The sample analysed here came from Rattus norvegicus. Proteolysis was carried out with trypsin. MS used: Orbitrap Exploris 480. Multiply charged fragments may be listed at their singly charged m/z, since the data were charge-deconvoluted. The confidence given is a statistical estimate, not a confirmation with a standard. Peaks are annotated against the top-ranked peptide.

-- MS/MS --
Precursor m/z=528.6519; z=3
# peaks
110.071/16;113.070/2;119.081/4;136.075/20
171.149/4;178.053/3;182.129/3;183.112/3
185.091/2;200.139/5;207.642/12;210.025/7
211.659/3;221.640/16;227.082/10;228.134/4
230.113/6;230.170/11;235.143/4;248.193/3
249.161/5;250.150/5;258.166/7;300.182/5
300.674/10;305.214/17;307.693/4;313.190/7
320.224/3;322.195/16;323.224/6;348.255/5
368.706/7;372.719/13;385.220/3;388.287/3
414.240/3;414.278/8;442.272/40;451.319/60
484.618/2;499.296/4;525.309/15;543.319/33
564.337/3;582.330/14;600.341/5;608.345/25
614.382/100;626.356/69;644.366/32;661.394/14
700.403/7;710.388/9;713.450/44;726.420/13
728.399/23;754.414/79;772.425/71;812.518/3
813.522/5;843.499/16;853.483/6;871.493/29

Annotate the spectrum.
110.071: imm(H); 136.075: imm(Y); 200.139: internal QV-CO; 221.640: b1^2; 228.134: internal QV; 230.113: internal TQ; 305.214: cleaved tag; 307.693: y2^2; 414.278: a1; 442.272: b1; 451.319: y1; 525.309: b2-H2O; 543.319: b2; 614.382: y2; 626.356: b3-H2O; 644.366: b3; 713.450: y3; 754.414: b4-H2O; 772.425: b4; 812.518: y4; 843.499: a5; 853.483: b5-H2O; 871.493: b5

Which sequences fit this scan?
* (tmtpro)-HTTQVVYK(tmtpro) | 99%

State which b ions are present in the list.
b1, b2, b3, b4 and b5.

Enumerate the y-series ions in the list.
y1, y2, y3 and y4.

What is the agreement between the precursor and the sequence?
The calculated m/z comes out at 528.6516, for an error of +0.7 ppm.